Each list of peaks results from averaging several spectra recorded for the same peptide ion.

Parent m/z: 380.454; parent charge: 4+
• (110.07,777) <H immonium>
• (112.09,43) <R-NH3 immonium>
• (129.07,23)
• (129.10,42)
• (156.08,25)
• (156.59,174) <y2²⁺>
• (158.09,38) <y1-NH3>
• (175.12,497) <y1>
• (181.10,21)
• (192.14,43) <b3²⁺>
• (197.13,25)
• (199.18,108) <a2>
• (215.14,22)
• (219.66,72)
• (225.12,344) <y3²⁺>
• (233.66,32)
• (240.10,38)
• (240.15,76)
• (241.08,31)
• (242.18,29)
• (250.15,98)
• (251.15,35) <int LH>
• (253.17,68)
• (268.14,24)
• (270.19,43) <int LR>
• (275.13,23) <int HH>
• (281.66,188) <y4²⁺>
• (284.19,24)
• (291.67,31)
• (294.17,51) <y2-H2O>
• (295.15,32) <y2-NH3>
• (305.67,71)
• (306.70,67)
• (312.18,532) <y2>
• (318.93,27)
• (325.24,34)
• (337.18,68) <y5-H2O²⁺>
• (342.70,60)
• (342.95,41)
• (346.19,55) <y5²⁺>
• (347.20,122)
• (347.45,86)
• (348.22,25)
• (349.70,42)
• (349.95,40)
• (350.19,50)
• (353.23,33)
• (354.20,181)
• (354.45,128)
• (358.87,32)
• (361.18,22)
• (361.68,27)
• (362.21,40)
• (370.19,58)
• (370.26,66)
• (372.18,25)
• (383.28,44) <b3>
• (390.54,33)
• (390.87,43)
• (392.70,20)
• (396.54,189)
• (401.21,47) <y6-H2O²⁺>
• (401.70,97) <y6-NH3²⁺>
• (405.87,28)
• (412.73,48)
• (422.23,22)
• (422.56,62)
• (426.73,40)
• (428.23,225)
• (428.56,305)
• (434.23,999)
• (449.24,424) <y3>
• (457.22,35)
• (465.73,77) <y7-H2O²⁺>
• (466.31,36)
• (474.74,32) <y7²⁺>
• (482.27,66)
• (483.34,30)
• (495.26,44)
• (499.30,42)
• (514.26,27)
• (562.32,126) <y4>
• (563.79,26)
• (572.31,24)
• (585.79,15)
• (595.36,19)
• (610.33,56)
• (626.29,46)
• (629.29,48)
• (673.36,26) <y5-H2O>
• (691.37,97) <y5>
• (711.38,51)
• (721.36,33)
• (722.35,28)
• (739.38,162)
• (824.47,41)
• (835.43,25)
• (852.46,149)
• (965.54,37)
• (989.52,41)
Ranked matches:
  LLRM(cam)EQELHHR: fairly high
Modifications: carbamidomethylation on M4; Chemical formula: C64H107N23O18S; Monoisotopic mass: 1517.7885 Da; Matched intensity: 44%; Protein's organism: Escherichia coli; Residues the ladder does not order: L1-R3, E5-Q6

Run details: Biological source: Escherichia coli. Peptide fragmentation: HCD.